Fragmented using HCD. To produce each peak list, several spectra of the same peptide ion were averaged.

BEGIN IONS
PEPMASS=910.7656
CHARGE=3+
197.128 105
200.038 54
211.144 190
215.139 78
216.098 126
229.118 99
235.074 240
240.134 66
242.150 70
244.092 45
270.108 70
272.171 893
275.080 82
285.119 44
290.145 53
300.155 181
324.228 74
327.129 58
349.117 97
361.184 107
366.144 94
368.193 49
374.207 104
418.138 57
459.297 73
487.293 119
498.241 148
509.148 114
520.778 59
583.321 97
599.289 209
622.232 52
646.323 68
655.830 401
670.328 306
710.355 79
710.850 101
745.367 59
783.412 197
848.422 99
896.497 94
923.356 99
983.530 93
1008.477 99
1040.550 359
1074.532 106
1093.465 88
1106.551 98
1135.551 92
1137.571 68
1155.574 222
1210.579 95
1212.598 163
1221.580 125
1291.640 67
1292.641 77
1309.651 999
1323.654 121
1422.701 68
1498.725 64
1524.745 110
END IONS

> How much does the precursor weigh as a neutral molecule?
That works out to 2729.275 Da: (m/z − 1.00728) × 3.

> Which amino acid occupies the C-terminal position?
R = arginine.

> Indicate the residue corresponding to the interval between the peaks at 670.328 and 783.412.
Gap 113.084: leucine or isoleucine (L/I), residue mass 113.084.

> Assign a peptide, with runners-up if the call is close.
1. SM(+15.99)NC(+57.02)LTEALGLSQPGN(+0.98)GSLLATHADR (0.99)

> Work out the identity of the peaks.
197.128 [internal-LT-H2O] | 215.139 [internal-LT] | 216.098 [internal-SQ] | 235.074 [b2] | 242.150 [internal-ALG] | 270.108 [internal-PGN(+0.98)] | 275.080 [internal-NC(+57.02)] | 285.119 [b3-CH4SO] | 290.145 [y2] | 327.129 [internal-PGN(+0.98)G] | 349.117 [b3] | 361.184 [y3] | 498.241 [y4] | 509.148 [b4] | 520.778 [y10++] | 599.289 [y5] | 622.232 [b5] | 646.323 [y13-H2O++] | 670.328 [y6] | 710.355 [y14-H2O++] | 710.850 [y14-NH3++] | 783.412 [y7] | 896.497 [y8] | 923.356 [b8] | 983.530 [y9] | 1040.550 [y10] | 1093.465 [b10] | 1137.571 [y11-H2O] | 1155.574 [y11] | 1212.598 [y12] | 1291.640 [y13-H2O] | 1292.641 [y13-H2O iso1] | 1309.651 [y13] | 1524.745 [y15]

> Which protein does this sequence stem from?
Dihydroxy-acid dehydratase (ilvD, P05791), residues 203 to 228.

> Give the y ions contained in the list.
y2, y3, y4, y5, y6, y7, y8, y9, y10, y11, y12, y13 and y15.